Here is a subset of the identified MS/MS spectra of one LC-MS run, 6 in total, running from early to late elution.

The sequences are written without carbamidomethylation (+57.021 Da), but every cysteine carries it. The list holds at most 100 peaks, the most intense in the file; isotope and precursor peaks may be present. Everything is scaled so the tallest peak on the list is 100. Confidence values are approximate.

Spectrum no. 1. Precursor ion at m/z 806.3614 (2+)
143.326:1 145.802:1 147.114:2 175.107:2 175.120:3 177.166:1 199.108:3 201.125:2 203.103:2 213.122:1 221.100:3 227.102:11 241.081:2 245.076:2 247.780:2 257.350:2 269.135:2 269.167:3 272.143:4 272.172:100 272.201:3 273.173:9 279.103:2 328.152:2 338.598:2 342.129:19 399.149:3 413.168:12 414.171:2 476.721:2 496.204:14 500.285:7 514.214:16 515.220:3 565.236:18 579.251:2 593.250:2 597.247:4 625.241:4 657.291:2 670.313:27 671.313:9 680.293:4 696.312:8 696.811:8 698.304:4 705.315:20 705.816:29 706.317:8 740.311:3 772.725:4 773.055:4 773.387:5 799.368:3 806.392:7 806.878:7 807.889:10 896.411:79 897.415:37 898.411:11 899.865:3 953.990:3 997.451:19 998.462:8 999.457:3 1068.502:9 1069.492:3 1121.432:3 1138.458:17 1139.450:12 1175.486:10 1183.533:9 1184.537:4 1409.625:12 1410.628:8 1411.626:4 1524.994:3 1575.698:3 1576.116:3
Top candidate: TTPEDATPEPGEDPR (0.99)
Calculated monoisotopic mass: 1610.7060 Da | Mass error: +1.4 ppm | Protein match: Guanine nucleotide-binding protein G(s) subunit alpha isoforms short (GNAS, P63092)
Fragment ions:
272.17: y2
896.41: y8
897.42: y8 isotope
705.82: y13++ isotope
670.31: y6
705.32: y13++
997.45: y9
342.13: PED internal
514.21: PEDAT internal
496.20: PGEDP internal
413.17: PEDA internal
1409.63: y13
227.10: PE internal
898.41: y8 2nd isotope
1183.53: y11
1068.50: y10
671.31: y6 isotope
273.17: y2 isotope
706.32: y13++ 2nd isotope
696.31: y13-H2O++
696.81: y13-H2O++ isotope
1410.63: y13 isotope
998.46: y9 isotope
698.30: b7-H2O
1184.54: y11 isotope
1411.63: y13 2nd isotope
597.25: b6-H2O
799.37: y7
399.15: PGED internal
515.22: PEDAT internal isotope
175.12: y1
999.46: y9 2nd isotope
199.11: TP internal
203.10: b2
175.11: a2
414.17: PEDA internal isotope
328.15: TPE internal
245.08: ED internal

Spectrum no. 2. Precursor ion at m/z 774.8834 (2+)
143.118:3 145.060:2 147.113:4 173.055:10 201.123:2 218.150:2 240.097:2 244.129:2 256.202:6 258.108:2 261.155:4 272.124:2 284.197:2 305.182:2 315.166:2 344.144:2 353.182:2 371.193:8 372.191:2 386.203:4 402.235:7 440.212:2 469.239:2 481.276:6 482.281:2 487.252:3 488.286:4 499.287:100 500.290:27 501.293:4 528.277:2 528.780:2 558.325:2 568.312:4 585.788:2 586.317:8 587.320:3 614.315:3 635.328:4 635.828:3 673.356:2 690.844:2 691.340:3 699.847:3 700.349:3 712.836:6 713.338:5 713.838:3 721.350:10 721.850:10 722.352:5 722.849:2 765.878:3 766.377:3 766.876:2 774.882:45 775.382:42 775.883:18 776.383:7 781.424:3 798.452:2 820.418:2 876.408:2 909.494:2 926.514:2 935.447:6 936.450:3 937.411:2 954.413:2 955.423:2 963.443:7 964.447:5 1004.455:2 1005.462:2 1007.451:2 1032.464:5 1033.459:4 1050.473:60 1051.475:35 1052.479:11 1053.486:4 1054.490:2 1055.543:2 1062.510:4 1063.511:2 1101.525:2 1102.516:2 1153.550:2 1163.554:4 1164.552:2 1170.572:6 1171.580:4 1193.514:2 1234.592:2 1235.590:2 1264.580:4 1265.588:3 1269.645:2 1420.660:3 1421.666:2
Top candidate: KGEATVSFDDPPSAK (0.99)
Calculated monoisotopic mass: 1547.7468 Da | Mass error: +3.5 ppm
Fragment ions:
499.29: y5
1050.47: b10
774.88: p++
775.38: p++ isotope
1051.48: b10 isotope
500.29: y5 isotope
775.88: p++ 2nd isotope
1052.48: b10 2nd isotope
586.32: b6
963.44: y9
402.24: y4
776.38: p++ 3rd isotope
481.28: y5-H2O
935.45: b9
964.45: y9 isotope
1032.46: b10-H2O
501.29: y5 2nd isotope
147.11: y1
1053.49: b10 3rd isotope
1033.46: b10-H2O isotope
1163.55: y11
1062.51: y10
386.20: b4
568.31: b6-H2O
766.38: p-H2O++ isotope
487.25: b5
614.32: y6
765.88: p-H2O++
1420.66: y14
936.45: b9 isotope
587.32: b6 isotope
469.24: b5-H2O
240.10: GEA-H2O internal
305.18: y3
218.15: y2
876.41: y8
1164.55: y11 isotope
258.11: GEA internal
673.36: b7
315.17: b3
1421.67: y14 isotope
353.18: PPSA internal
820.42: b8
1235.59: y12 isotope
1234.59: y12
201.12: y2-NH3
558.33: a6
1063.51: y10 isotope
766.88: p-H2O++ 2nd isotope
482.28: y5-H2O isotope

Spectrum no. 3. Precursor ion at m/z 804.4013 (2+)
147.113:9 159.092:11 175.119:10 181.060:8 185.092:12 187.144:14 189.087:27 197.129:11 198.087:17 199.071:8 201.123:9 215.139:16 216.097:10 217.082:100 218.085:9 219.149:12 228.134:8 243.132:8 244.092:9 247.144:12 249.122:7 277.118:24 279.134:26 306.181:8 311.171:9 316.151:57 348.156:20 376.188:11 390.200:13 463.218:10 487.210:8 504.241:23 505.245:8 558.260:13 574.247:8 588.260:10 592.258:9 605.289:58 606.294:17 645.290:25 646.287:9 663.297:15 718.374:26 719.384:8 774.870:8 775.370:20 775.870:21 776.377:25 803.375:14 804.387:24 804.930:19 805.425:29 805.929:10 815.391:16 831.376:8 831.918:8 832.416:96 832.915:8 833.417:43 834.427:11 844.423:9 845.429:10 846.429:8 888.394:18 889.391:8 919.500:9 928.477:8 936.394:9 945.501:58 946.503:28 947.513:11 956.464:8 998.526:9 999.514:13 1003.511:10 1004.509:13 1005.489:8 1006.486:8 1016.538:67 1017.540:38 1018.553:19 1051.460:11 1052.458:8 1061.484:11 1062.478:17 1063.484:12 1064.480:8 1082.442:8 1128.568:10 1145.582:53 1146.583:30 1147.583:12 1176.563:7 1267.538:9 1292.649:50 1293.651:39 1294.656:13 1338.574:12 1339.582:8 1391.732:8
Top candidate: SEVFEAINITNNEK (0.99)
Calculated monoisotopic mass: 1606.7839 Da | Mass error: +2.6 ppm
Fragment ions:
217.08: b2
832.42: y7
1016.54: y9
605.29: y5
945.50: y8
316.15: b3
1145.58: y10
1292.65: y11
833.42: y7 isotope
1293.65: y11 isotope
1017.54: y9 isotope
1146.58: y10 isotope
946.50: y8 isotope
189.09: a2
718.37: y6
776.38: b7
645.29: b6-H2O
277.12: FE internal
504.24: y4
348.16: FEA internal
606.29: y5 isotope
198.09: TN-H2O internal
215.14: IT internal
815.39: y7-NH3
663.30: b6
187.14: IT-CO internal
390.20: y3
999.51: y9-NH3
1294.66: y11 2nd isotope
219.15: VF-CO internal
1147.58: y10 2nd isotope
247.14: VF internal
834.43: y7 2nd isotope
197.13: IT-H2O internal
376.19: EVF internal
947.51: y8 2nd isotope
588.26: y5-NH3
216.10: TN internal
463.22: b4
1003.51: b9
592.26: b5
218.09: b2 isotope
244.09: NE internal
147.11: y1
998.53: y9-H2O
574.25: b5-H2O
928.48: y8-NH3
505.25: y4 isotope
228.13: IN internal
487.21: y4-NH3
199.07: b2-H2O
249.12: FE-CO internal

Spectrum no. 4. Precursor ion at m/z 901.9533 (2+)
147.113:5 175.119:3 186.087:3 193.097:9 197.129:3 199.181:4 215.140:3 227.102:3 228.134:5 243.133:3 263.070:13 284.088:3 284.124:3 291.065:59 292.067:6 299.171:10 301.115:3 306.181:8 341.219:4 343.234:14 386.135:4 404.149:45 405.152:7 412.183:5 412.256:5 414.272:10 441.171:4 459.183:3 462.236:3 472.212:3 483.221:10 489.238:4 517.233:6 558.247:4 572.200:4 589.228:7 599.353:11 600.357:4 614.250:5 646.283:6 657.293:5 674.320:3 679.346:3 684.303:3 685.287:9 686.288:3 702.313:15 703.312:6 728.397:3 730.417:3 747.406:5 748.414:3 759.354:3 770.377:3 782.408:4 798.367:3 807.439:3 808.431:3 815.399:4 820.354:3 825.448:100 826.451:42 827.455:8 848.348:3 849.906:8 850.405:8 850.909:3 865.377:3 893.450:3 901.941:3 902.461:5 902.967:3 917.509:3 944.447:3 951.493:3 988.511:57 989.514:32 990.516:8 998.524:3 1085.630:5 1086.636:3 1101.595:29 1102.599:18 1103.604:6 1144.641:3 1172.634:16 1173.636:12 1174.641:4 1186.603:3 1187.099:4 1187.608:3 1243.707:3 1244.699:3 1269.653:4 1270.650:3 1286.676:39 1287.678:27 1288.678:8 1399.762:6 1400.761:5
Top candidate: CELIN[Deamidated]ALYPEGQAPVK (0.99)
Calculated monoisotopic mass: 1801.8920 Da | Mass error: +0.0 ppm | Protein match: Transgelin-2 (TAGLN2, P37802)
Fragment ions:
825.45: y8
988.51: y9
826.45: y8 isotope
989.51: y9 isotope
1101.60: y10
1102.60: y10 isotope
1172.63: y11
702.31: b6
343.23: y3
1173.64: y11 isotope
599.35: y6
414.27: y4
483.22: PEGQA internal
685.29: b6-NH3
990.52: y9 2nd isotope
827.46: y8 2nd isotope
703.31: b6 isotope
1103.60: y10 2nd isotope
412.18: PEGQ internal
147.11: y1
614.25: b5-NH3
815.40: b7
1269.65: y12-H2O
1174.64: y11 2nd isotope
600.36: y6 isotope
684.30: b6-H2O
798.37: b7-NH3
186.09: GQ internal
807.44: y8-H2O
243.13: EL internal
284.12: PEG internal
674.32: a6
1270.65: y12-H2O isotope
686.29: b6-NH3 isotope
728.40: y7
227.10: PE internal
215.14: EL-CO internal
197.13: PV internal

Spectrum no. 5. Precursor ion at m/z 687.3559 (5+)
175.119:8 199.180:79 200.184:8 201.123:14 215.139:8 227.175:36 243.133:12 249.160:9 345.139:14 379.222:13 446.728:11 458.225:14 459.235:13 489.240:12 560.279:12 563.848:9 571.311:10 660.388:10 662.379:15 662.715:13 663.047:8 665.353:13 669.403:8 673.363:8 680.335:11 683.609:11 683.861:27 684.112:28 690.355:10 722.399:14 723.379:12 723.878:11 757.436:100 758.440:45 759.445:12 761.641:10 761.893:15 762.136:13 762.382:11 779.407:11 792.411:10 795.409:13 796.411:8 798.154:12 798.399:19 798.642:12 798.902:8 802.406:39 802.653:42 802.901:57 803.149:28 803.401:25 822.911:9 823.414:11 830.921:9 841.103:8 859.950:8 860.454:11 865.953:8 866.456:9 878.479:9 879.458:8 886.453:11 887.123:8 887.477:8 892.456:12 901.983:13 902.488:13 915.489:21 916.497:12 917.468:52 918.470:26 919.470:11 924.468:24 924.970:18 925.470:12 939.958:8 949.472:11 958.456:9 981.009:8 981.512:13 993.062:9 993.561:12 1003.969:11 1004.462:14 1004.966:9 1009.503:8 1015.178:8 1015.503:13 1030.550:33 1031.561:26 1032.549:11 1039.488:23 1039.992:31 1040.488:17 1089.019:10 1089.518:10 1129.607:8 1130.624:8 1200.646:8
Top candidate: LLYGTEVHTDTNKIEEFLEAVLCPPRYPK (0.99)
Calculated monoisotopic mass: 3431.7435 Da | Mass error: -0.1 ppm | Protein match: Chloride intracellular channel protein 1 (CLIC1, O00299)
Fragment ions:
757.44: y6
199.18: a2
917.47: y7
758.44: y6 isotope
227.18: b2
1030.55: y8
1031.56: y8 isotope
918.47: y7 isotope
924.47: y15++
924.97: y15++ isotope
459.24: y7++
379.22: y6++
665.35: y11++
981.51: y16++ isotope
925.47: y15++ 2nd isotope
759.45: y6 2nd isotope
919.47: y7 2nd isotope
886.45: y22+++
860.45: y14++ isotope
660.39: y5
859.95: y14++
1015.18: y26+++
981.01: y16++
1129.61: y9
1009.50: b26+++
200.18: a2 isotope
1200.65: y10

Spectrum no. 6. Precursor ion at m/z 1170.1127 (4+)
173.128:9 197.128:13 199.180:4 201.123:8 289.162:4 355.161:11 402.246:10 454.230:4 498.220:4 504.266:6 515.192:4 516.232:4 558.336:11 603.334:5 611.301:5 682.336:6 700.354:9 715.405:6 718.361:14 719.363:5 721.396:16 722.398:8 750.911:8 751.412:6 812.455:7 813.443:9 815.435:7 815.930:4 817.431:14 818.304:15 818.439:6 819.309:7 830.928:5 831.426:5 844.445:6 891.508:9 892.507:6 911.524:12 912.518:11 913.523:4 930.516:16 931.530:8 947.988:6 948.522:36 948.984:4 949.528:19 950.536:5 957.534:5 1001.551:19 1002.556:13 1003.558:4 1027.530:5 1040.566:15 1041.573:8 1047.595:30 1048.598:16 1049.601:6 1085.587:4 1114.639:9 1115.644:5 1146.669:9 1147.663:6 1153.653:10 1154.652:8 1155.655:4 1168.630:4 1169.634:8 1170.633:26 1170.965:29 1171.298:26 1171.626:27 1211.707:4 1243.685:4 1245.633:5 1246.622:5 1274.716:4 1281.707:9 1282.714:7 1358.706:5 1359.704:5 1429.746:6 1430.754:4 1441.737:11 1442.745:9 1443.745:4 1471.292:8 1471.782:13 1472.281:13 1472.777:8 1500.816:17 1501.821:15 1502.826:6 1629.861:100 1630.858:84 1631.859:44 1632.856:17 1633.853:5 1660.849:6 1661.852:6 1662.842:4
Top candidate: RRCLYASVLTAQPRLM[Oxidation]EPIYLVEIQCPEQVVGGIYGVLNR (0.90)
Calculated monoisotopic mass: 4676.4393 Da | Mass error: -3.8 ppm | Protein match: Elongation factor 2 (EEF2, P13639)
Fragment ions:
1629.86: y28++
948.52: y9
1047.60: y10
949.53: y9 isotope
1500.82: y14
1048.60: y10 isotope
721.40: y6
1501.82: y14 isotope
355.16: PEQ internal
558.34: y5
402.25: y3
891.51: y8
1146.67: y11
750.91: y14++
722.40: y6 isotope
1502.83: y14 2nd isotope
1660.85: y15
1661.85: y15 isotope
751.41: y14++ isotope
892.51: y8 isotope
1147.66: y11 isotope
1049.60: y10 2nd isotope
715.41: PIYLVE internal
831.43: y15++ isotope
950.54: y9 2nd isotope
830.93: y15++
515.19: QCPE internal
1662.84: y15 2nd isotope
454.23: b7++
1274.72: y12
289.16: y2

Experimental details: Taxonomy: Homo sapiens. Sample conditions: strain: NB4; material: cells; medium: RPMI-1640; method: label-free nanoLC-MS/MS, Q Exactive, Top10 HCD. Frag. method: HCD.